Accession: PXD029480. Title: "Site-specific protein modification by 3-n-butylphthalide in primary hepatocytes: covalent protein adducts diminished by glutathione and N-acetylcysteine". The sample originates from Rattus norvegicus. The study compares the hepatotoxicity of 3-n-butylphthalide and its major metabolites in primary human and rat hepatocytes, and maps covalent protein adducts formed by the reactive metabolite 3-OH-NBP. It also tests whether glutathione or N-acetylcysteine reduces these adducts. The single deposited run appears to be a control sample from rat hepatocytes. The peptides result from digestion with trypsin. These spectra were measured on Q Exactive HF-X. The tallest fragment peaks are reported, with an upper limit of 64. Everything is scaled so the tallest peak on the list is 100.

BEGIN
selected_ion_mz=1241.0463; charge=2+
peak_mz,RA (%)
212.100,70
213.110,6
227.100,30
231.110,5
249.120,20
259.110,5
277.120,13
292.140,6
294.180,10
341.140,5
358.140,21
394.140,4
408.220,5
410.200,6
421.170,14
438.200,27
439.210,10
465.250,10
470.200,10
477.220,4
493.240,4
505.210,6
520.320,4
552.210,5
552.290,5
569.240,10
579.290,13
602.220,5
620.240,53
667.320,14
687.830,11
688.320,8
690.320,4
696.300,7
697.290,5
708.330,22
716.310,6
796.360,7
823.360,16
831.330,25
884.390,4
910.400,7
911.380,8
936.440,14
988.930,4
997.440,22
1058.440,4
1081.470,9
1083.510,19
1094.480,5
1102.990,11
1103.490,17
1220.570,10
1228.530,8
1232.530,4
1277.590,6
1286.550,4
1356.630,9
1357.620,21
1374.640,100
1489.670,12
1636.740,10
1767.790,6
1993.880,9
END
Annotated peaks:
294.180 → y2 +FK
408.220 → y3 +N
465.250 → y4 +G
579.290 → y5 +N
708.330 → y6 +E
823.360 → y7 +D
936.440 → y8 +L
1083.510 → y9 +F
1220.570 → y10 +H
1277.590 → y11 +G
1374.640 → y12 +P
687.830 → y12++
1489.670 → y13 +D
1636.740 → y14 +F
1767.790 → y15 +M
884.390 → y15++
1993.880 → y17 +PE
997.440 → y17++
1102.990 → y19++ +PN
277.120 → b2 +EF
690.320 → y6-H2O
1356.630 → y12-H2O
1357.620 → y12-NH3
988.930 → y17-NH3++
1094.480 → y19-NH3++
259.110 → b2-H2O
470.200 → b4-H2O
696.300 → b6-H2O
697.290 → b6-NH3
249.120 → a2
1232.530 → precursor-NH3++
292.140 → PGH internal
358.140 → PEM internal
394.140 → MFD internal
438.200 → PNPE internal
439.210 → PGHF internal
505.210 → PEMF internal
552.290 → PGHFL internal
569.240 → PNPEM internal
620.240 → PEMFD internal
667.320 → PGHFLD internal
716.310 → PNPEMF internal
1103.490 → y19++ isotope
Call: EFPNPEMFDPGHFLDENGNFK - 0.99
Modified residues: none; Theoretical neutral mass: 2480.0743 Da; Precursor error: +1.5 ppm; Share of listed intensity explained: 72%; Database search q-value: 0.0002; Measured neutral mass: 2480.078 Da; Residues whose order the peaks leave open: E1-F2, P3-N4, P5-E6, F20-K21